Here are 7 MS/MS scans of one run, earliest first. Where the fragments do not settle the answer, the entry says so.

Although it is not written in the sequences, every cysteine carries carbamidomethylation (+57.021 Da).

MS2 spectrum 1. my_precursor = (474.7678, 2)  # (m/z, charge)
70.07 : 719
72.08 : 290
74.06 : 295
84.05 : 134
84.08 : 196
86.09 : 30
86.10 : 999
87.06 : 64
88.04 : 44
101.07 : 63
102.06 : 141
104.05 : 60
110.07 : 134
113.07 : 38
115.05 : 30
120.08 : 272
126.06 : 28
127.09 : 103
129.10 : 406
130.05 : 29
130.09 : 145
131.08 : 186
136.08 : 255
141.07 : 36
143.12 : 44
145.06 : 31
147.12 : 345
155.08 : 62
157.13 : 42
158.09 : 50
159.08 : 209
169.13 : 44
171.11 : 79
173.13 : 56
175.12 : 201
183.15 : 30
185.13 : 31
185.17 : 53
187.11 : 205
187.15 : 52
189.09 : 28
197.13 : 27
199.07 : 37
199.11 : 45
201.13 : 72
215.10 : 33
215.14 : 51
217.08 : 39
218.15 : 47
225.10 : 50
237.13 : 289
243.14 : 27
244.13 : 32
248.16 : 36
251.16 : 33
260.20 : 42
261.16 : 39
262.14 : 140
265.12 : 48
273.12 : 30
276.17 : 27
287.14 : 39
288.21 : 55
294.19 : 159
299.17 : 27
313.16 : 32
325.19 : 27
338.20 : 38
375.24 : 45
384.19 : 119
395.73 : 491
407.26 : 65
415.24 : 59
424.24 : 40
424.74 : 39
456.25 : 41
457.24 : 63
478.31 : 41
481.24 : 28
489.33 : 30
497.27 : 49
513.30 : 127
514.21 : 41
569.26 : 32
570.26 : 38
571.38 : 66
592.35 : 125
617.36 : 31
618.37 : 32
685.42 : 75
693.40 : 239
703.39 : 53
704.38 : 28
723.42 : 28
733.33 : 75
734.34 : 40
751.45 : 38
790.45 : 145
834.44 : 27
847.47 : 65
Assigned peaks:
  147.12 y1 +K
  294.19 y2 +F
  407.26 y3 +I
  478.31 y4 +A
  592.35 y5 +N
  693.40 y6 +T
  790.45 y7 +P
  395.73 y7++
  847.47 y8 +G
  424.24 y8++
  159.08 b2 +TG
  129.10 y1-H2O
  130.09 y1-NH3
  276.17 y2-H2O
  338.20 y6-H2O++
  415.24 y8-H2O++
  141.07 b2-H2O
  74.06 a1
  131.08 a2
  127.09 int. GP-CO
  155.08 int. GP
  157.13 int. AI-CO
  171.11 int. PT-CO
  185.13 int. AI
  199.11 int. PT
  299.17 int. NAI
  384.19 int. PTNA
  497.27 int. PTNAI
  70.07 immonium P
  84.08 immonium K-NH3
  86.10 immonium L/I
  87.06 immonium N
  120.08 immonium F
Putative IDs:
1) TGPTNAIFK (prob. 0.99)
Modified residues: none | Calculated monoisotopic mass: 947.5076 Da | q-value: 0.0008 | Protein match: Poly(rC)-binding protein 1 (PCBP1, Q15365) | Measured neutral mass: 947.521 Da | Order not fixed by the main ion series: none

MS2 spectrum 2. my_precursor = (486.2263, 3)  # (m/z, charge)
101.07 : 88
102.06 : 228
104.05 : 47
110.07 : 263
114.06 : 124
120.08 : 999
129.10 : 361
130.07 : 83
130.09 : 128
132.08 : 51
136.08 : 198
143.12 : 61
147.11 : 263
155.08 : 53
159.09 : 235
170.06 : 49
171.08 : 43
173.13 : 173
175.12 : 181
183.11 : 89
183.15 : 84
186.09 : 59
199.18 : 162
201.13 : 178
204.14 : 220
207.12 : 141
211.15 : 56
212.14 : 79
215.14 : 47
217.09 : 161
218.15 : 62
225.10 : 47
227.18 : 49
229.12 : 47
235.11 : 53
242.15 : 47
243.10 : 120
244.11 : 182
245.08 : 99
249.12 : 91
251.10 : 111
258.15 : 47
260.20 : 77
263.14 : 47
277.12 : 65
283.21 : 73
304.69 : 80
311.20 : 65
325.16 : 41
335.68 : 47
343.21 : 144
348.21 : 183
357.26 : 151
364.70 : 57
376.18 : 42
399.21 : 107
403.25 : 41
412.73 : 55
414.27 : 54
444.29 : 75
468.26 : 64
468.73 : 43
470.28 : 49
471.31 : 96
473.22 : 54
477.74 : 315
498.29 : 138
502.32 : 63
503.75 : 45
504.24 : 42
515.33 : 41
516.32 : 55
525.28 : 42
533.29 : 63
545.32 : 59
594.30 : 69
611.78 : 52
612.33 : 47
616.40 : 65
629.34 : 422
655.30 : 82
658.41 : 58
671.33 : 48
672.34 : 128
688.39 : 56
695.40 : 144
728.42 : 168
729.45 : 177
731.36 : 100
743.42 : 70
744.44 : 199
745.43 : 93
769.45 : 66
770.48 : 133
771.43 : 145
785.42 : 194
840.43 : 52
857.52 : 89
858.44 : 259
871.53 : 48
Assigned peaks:
  147.11 y1 +K
  204.14 y2 +G
  376.18 y4 +GD
  594.30 y6 +FA
  731.36 y7 +H
  503.75 y10++ +AGF
  611.78 y12++ +TD
  655.30 y13++ +S
  235.11 b2 +FS
  129.10 y1-H2O
  130.09 y1-NH3
  207.12 a2
  110.07 immonium H
  120.08 immonium F
Putative IDs:
1) FSTDAGFHFAGDGK (prob. 0.80)
Measured neutral mass: 1455.657 Da

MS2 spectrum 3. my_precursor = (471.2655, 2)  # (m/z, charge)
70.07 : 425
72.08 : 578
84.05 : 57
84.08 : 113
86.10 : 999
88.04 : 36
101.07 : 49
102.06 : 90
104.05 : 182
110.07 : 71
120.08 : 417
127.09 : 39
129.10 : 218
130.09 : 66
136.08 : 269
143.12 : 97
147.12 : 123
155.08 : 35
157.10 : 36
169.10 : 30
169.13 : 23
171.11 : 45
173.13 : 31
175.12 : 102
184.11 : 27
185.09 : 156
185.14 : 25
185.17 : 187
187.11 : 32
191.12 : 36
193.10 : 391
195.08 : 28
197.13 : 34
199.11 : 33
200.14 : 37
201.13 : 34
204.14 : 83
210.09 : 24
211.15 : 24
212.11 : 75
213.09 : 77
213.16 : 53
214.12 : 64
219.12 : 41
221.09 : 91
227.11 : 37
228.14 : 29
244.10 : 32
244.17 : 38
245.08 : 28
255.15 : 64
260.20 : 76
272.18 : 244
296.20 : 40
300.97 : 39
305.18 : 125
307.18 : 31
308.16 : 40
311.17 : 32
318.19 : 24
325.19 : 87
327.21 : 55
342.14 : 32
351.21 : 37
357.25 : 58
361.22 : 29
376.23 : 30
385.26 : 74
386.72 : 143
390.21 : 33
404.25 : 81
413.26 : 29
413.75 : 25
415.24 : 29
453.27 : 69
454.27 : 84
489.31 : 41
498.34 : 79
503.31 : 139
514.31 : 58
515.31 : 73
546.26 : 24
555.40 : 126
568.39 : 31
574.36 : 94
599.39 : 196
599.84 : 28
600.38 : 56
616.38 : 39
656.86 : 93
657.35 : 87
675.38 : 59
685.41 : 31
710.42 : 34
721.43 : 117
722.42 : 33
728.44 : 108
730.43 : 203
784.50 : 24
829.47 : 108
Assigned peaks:
  147.12 y1 +K
  204.14 y2 +G
  305.18 y3 +T
  404.25 y4 +V
  503.31 y5 +V
  574.36 y6 +A
  721.43 y7 +F
  361.22 y7++
  221.09 b2 +GY
  129.10 y1-H2O
  130.09 y1-NH3
  187.11 y2-NH3
  193.10 a2
  318.19 int. FAV
  72.08 immonium V
  84.08 immonium K-NH3
  120.08 immonium F
  136.08 immonium Y
Putative IDs:
1) GYFAVVTGK (prob. 0.95)
Modified residues: none | Calculated monoisotopic mass: 940.5018 Da | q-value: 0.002 | Protein match: Dynamin-like GTPase OPA1, mitochondrial (OPA1, O60313) | Measured neutral mass: 940.516 Da | Order not fixed by the main ion series: G1-Y2

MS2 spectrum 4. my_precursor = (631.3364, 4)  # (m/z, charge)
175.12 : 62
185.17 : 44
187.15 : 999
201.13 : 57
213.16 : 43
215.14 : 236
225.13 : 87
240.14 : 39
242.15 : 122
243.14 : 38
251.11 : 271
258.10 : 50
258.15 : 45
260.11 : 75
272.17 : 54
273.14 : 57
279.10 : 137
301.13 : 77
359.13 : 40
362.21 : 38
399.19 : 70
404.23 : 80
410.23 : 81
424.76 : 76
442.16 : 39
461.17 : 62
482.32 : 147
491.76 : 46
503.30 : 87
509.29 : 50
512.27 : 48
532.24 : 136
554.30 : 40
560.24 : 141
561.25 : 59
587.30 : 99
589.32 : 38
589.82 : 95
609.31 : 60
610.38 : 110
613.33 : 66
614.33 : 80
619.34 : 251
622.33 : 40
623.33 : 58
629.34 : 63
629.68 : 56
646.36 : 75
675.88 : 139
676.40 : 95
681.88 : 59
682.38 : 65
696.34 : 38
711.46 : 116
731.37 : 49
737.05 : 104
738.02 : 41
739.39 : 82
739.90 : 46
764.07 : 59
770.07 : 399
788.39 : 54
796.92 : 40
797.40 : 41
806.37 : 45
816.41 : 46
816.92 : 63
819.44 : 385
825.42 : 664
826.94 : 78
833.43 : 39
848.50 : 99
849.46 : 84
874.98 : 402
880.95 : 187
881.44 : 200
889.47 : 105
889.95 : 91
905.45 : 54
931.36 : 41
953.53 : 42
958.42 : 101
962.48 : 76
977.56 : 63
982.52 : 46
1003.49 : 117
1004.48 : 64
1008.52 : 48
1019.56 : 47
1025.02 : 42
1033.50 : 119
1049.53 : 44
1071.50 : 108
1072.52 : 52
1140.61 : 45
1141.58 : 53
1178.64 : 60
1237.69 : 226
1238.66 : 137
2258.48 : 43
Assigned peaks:
  175.12 y1 +R
  272.17 y2 +P
  482.32 y4 +PI
  711.46 y6 +TK
  848.50 y7 +H
  424.76 y7++
  977.56 y8 +E
  1140.61 y9 +Y
  1237.69 y10 +P
  619.34 y10++
  675.88 y11++ +I
  874.98 y15++
  629.34 y16+++ +H
  1025.02 y17++ +Y
  737.05 y18+++ +C
  770.07 y19+++ +V
  215.14 b2 +TI
  187.15 a2
  399.19 int. PSVD
  461.17 int. CYH
  512.27 int. PSVDI
Putative IDs:
1) TIVCYHPSVDIPYEHTKPIPR (prob. 0.99)
Modified residues: only the fixed ones | Calculated monoisotopic mass: 2521.2788 Da | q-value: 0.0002 | Protein match: Large ribosomal subunit protein mL42 (MRPL42, Q9Y6G3) | Measured neutral mass: 2521.316 Da | Order not fixed by the main ion series: T1-I2, P7-D10, T16-K17, P18-I19

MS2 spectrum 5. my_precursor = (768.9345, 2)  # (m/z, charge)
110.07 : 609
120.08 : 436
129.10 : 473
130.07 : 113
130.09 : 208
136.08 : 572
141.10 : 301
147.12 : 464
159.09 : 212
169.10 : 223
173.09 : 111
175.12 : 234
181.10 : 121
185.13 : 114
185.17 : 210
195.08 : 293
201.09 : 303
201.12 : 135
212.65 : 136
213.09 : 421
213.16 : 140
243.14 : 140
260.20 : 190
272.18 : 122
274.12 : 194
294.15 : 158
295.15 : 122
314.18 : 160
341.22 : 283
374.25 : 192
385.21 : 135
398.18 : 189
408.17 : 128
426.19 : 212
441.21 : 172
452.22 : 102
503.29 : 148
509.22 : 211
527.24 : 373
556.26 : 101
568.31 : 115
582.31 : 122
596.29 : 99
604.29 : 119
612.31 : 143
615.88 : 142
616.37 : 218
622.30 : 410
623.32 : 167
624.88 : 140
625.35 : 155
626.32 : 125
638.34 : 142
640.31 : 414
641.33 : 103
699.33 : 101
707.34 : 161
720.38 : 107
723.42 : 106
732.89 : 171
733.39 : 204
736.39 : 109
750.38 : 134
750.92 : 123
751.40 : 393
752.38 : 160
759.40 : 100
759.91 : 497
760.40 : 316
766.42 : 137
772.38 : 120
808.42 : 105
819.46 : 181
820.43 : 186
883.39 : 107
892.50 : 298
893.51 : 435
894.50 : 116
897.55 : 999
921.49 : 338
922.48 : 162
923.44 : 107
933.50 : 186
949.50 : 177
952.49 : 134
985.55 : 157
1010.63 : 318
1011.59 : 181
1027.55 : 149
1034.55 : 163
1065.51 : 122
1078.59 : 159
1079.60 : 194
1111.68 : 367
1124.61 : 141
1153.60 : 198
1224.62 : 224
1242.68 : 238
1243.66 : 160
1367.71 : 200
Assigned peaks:
  147.12 y1 +K
  260.20 y2 +L
  374.25 y3 +N
  503.29 y4 +E
  616.37 y5 +L
  897.55 y8 +PAL
  1010.63 y9 +L
  1111.68 y10 +T
  624.88 y11++ +H
  527.24 b6
  640.31 b7 +L
  808.42 b9 +PA
  921.49 b10 +L
  582.31 b12++ +LE
  129.10 y1-H2O
  130.09 y1-NH3
  615.88 y11-H2O++
  408.17 b5-H2O
  509.22 b6-H2O
  622.30 b7-H2O
  759.91 parent-H2O++
  110.07 immonium H
Putative IDs:
1) GSGSHTLPALLENLK (prob. 0.99)
Modified residues: none | Calculated monoisotopic mass: 1535.8308 Da | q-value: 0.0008 | Protein match: Transferrin receptor protein 1 (TFRC, P02786) | Measured neutral mass: 1535.854 Da | Order not fixed by the main ion series: G1-S4, P8-A9

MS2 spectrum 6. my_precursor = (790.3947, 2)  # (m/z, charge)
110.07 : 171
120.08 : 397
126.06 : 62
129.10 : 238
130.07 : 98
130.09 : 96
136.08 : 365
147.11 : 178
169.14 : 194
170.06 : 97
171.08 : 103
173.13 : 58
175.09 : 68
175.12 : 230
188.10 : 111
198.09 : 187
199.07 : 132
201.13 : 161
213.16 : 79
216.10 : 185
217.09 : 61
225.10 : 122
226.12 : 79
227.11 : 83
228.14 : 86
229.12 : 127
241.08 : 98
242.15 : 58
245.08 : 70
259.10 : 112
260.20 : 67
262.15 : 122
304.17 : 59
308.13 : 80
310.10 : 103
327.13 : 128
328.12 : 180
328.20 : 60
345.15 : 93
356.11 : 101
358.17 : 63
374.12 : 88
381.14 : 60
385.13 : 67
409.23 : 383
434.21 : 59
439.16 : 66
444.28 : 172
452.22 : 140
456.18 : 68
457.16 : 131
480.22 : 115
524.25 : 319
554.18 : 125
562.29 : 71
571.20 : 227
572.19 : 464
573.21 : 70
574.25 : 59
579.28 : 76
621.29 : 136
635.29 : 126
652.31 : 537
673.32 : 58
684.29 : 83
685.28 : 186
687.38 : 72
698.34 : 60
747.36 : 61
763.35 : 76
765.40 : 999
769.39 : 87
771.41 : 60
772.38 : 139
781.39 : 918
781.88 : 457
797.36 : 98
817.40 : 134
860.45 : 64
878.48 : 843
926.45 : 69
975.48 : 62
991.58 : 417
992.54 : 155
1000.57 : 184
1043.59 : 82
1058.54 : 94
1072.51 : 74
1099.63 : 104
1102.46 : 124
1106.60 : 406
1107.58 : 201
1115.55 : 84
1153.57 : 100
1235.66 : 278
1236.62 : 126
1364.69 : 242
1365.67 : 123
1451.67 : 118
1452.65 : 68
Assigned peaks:
  175.12 y1 +R
  262.15 y2 +S
  409.23 y3 +F
  524.25 y4 +D
  652.31 y5 +Q
  765.40 y6 +L
  878.48 y7 +L
  991.58 y8 +L
  1106.60 y9 +D
  1364.69 y11 +EE
  216.10 b2 +QS
  345.15 b3 +E
  635.29 y5-NH3
  198.09 b2-H2O
  199.07 b2-NH3
  327.13 b3-H2O
  328.12 b3-NH3
  456.18 b4-H2O
  457.16 b4-NH3
  571.20 b5-H2O
  572.19 b5-NH3
  684.29 b6-H2O
  685.28 b6-NH3
  188.10 a2
  781.39 parent-H2O++
  781.88 parent-NH3++
  201.13 int. DL-CO
  217.09 int. SE
  229.12 int. DL
  241.08 int. EE-H2O
  242.15 int. LQ
  259.10 int. EE
  358.17 int. EDL
  120.08 immonium F
Putative IDs:
1) QSEEDLLLQDFSR (prob. 0.99)
Modified residues: none | Calculated monoisotopic mass: 1578.7526 Da | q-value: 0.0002 | Protein match: Translocon-associated protein subunit gamma (SSR3, Q9UNL2) | Measured neutral mass: 1578.775 Da | Order not fixed by the main ion series: Q1-S2

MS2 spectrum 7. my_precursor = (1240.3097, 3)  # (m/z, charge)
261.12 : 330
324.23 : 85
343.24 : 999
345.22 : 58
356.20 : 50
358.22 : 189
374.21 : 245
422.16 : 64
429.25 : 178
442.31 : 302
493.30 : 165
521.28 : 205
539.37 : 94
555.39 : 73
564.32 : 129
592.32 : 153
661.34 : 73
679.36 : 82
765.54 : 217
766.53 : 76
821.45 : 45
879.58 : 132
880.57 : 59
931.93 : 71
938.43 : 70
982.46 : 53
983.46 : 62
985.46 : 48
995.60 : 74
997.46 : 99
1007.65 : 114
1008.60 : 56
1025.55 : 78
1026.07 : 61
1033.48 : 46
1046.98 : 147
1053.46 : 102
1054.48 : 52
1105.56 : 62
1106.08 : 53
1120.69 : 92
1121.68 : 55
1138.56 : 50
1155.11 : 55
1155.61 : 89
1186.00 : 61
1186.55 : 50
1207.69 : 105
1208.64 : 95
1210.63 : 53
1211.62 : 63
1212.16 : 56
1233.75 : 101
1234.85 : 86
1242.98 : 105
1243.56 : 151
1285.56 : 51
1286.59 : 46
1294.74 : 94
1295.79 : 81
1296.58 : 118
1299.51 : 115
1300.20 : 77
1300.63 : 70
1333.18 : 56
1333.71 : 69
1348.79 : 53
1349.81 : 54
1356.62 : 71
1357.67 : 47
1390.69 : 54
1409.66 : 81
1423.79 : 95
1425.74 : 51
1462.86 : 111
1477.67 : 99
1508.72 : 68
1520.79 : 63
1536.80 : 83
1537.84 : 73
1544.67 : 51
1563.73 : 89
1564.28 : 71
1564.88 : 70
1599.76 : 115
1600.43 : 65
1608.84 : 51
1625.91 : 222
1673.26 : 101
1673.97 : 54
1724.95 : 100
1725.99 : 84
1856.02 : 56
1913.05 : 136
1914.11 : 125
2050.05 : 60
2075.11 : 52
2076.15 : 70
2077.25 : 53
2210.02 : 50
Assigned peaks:
  343.24 y3 +PVK
  442.31 y4 +V
  555.39 y5 +L
  765.54 y7 +PL
  879.58 y8 +N
  1007.65 y9 +Q
  1120.69 y10 +L
  1725.99 y15
  1026.07 y18++ +HGM
  1106.08 y19++ +C
  1155.61 y20++ +V
  1212.16 y21++ +I
  1333.71 y24++ +GSV
  1520.79 y28++
  1564.28 y29++ +S
  261.12 b2 +YP
  374.21 b3 +L
  521.28 b4 +F
  592.32 b5 +A
  679.36 b6 +S
  938.43 b9 +GSD
  1053.46 b10 +D
  1296.58 b13 +GSV
  1409.66 b14 +I
  1508.72 b15 +V
  931.93 b18++ +CHG
  997.46 b19++ +M
  1046.98 b20++ +V
  1186.00 b22++ +YN(deam)
  1243.56 b23++ +D
  1356.62 b25++ +LL
  1477.67 b27++ +QN
  356.20 b3-H2O
  661.34 b6-H2O
  564.32 a5
  324.23 int. PLL
  358.22 int. PLF
  429.25 int. PLFA
Putative IDs:
1) YPLFASGSDDGSVIVCHGMVYN(deam)DLLQNPLLVPVK (prob. 0.40)
2) YPLFASGSDDGSVIVCHGMVYNDLLQ(deam)NPLLVPVK (prob. 0.20)
3) YPLFASGSDDGSVIVCHGMVYNDLLQN(deam)PLLVPVK (prob. 0.20)
Measured neutral mass: 3717.907 Da

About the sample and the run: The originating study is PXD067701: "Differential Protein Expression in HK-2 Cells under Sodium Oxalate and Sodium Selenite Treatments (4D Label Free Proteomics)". Sample species: Homo sapiens. The sample: strain: HK-2; material: cells; treatment: sodium oxalate. The proteins underwent trypsin digestion. Acquisition: HCD on Q Exactive.